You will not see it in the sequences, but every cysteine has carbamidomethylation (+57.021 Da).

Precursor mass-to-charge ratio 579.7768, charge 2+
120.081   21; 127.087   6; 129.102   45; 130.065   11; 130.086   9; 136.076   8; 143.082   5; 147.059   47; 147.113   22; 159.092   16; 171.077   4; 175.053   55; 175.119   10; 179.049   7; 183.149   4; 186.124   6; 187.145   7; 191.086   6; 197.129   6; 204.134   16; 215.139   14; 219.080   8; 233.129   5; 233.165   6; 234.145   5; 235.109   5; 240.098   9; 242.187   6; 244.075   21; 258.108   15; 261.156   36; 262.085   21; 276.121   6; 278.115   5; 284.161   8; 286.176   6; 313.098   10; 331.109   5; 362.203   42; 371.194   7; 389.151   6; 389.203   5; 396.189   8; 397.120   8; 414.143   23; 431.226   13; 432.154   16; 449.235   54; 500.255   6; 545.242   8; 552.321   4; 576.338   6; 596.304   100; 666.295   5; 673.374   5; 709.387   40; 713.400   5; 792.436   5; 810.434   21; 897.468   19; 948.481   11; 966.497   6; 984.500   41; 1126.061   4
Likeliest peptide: [Carbamyl]-MSSTIFSTGGK
P(correct): 99%
PTMs: carbamylation on the N-terminus
Molecular formula: C48H79N13O18S
Taxon: Homo sapiens
Neutral mass: 1157.539 Da
Residues whose order the peaks leave open: none
Assignments:
ion	m/z
y(1)	147.113
y(2)	204.134
y(3)	261.156
y(4)	362.203
y(5)	449.235
y(6)	596.304
y(7)	709.387
y(8)	810.434
y(9)	897.468
y(10)	984.500
b(1)	175.053
b(2)	262.085
y(1)-H2O	129.102
y(1)-NH3	130.086
y(2)-H2O	186.124
y(5)-H2O	431.226
y(10)-H2O	966.497
b(2)-H2O	244.075
b(3)-H2O	331.109
b(4)-H2O	432.154
b(5)-H2O	545.242
a(1)	147.059
int(TI-CO)	187.145
int(TI-H2O)	197.129
int(TI)	215.139
int(FS)	235.109
int(SST-H2O)	258.108
int(SST)	276.121
int(SSTI)	389.203
imm F	120.081

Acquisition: Sample from Homo sapiens. Recorded for this sample: clinical group: histologically normal; time: adult; material: monocytes; extract: basic reversed-phase peptide fractionation; method: basic reversed-phase fractionation, LTQ Orbitrap Elite; fraction: 26. Protein cleavage by trypsin. Peptides were fragmented with HCD.